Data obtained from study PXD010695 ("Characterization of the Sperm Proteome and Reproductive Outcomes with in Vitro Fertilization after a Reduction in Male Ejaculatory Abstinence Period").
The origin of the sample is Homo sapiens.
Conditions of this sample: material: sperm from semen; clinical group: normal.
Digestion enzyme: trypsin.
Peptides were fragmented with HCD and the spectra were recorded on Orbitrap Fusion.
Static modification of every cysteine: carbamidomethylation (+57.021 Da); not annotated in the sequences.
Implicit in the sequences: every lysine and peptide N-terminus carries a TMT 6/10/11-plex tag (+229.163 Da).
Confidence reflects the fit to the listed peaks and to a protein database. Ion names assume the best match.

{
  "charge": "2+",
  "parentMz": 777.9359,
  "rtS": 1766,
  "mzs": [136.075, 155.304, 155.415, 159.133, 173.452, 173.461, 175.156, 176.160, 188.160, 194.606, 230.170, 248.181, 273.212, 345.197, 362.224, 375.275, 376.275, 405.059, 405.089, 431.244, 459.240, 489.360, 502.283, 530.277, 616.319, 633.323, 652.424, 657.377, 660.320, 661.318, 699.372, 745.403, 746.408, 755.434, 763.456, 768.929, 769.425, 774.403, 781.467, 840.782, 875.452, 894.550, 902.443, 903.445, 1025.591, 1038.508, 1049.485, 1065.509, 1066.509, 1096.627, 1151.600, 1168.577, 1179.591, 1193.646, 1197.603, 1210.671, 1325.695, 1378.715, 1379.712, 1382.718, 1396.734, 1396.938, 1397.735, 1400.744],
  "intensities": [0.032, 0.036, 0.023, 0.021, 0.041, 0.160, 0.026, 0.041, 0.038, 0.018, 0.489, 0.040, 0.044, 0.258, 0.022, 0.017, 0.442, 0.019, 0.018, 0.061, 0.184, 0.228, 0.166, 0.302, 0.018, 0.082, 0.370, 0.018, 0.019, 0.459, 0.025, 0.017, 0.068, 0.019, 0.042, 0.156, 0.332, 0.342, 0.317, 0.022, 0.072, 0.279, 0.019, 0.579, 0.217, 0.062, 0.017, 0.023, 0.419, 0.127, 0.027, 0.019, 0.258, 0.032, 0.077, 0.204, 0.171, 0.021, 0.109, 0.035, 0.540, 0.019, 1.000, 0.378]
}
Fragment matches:
136.075,Imm-Y
230.170,tag ion
345.197,b1
376.275,y1
431.244,a2
459.240,b2
489.360,y2
502.283,a3
530.277,b3
633.323,a4
652.424,y3
661.318,b4
746.408,a5
763.456,y4-H2O
768.929,parent-H2O 2+
769.425,parent-NH3 2+
774.403,b5
781.467,y4
875.452,a6
894.550,y5
903.445,b6
1025.591,y6
1038.508,a7
1049.485,b7-NH3
1066.509,b7
1096.627,y7
1151.600,a8
1179.591,b8
1193.646,y8-NH3
1210.671,y8
Plausible peptides:
1) DNAMLEYLK: near certain
Chemical formula: C64[13C]8H117N13[15N]2O20S; Monoisotopic mass: 1553.8529 Da; Precursor mass error: +2.8 ppm; Cleavages seen: 8 of 8; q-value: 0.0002; Protein match: Ezrin (EZR, P15311); Taxon: Homo sapiens; Observed mass: 1553.857 Da; Residues whose order the peaks leave open: none